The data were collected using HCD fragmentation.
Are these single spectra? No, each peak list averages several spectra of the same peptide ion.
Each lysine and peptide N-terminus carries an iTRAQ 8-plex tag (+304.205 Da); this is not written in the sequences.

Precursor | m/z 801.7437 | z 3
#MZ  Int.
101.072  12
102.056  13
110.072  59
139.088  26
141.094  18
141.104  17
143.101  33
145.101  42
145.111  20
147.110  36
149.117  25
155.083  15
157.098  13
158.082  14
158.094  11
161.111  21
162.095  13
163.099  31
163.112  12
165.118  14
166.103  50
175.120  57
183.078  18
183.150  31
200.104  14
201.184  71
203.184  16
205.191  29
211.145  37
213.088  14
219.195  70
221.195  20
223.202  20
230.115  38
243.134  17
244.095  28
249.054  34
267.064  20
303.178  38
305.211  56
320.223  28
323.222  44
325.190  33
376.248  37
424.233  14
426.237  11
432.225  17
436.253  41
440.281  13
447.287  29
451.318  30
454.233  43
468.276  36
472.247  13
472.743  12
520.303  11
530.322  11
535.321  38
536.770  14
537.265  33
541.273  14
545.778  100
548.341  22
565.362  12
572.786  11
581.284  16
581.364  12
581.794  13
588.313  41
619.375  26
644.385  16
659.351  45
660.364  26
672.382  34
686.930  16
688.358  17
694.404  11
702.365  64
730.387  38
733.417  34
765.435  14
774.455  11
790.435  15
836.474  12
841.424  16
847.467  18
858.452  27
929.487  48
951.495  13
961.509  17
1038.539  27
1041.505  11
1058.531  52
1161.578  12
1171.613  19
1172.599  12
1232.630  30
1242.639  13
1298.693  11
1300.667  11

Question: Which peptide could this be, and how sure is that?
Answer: AATAGNGNEAAIEAQAAGVEQR
Match confidence: high, 99%

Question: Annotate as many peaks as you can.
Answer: 175.120 is y(1)+, 303.178 is y(2)+, 432.225 is y(3)+, 588.313 is y(5)+, 659.351 is y(6)+, 730.387 is y(7)+, 858.452 is y(8)+, 929.487 is y(9)+, 1058.531 is y(10)+, 1171.613 is y(11)+, 1242.639 is y(12)+, 376.248 is b(1)+, 447.287 is b(2)+, 548.341 is b(3)+, 619.375 is b(4)+, 790.435 is b(6)+, 847.467 is b(7)+, 961.509 is b(8)+, 1161.578 is b(10)+, 1232.630 is b(11)+, 158.094 is y(1)-NH3+, 841.424 is y(8)-NH3+, 1041.505 is y(10)-NH3+, 530.322 is b(3)-H2O+, 200.104 is internal AAG, 230.115 is internal TAG, 101.072 is imm(Q), 102.056 is imm(E), 305.211 is whole tag, 660.364 is y(6)+ 13C, 1172.599 is y(11)+ 13C